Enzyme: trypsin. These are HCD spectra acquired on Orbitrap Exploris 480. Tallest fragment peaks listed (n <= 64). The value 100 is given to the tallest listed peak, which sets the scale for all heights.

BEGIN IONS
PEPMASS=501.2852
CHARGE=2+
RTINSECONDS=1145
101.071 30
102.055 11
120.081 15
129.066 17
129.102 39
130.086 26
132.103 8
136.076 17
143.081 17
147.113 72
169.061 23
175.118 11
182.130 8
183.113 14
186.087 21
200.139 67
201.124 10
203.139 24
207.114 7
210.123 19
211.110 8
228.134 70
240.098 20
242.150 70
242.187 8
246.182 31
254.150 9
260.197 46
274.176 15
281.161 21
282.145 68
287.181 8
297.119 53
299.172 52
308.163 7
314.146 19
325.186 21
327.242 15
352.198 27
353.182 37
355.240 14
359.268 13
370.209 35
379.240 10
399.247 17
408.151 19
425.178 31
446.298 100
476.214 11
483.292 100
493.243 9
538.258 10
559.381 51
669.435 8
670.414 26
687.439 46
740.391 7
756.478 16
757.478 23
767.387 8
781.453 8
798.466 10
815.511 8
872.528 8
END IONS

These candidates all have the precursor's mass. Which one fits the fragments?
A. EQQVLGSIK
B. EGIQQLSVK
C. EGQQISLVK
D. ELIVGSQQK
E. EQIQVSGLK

Answer: C
Totals of matched b and y ions: 3 for A, 5 for B, 8 for C, 2 for D and 3 for E.

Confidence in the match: near certain, 99%
Annotation: immonium Q = 101.071 | a1 = 102.055 | y1-H2O = 129.102 | y1-NH3 = 130.086 | y1 = 147.113 | b2-H2O = 169.061 | y2 = 246.182 | b3-H2O = 297.119 | int(GQQ) = 314.146 | y3 = 359.268 | int(QQI) = 370.209 | y7-H2O++ = 399.247 | b4-H2O = 425.178 | y4 = 446.298 | b5-H2O = 538.258 | y5 = 559.381 | y6-H2O = 669.435 | y6-NH3 = 670.414 | y6 = 687.439 | y7-NH3 = 798.466 | y7 = 815.511 | y8 = 872.528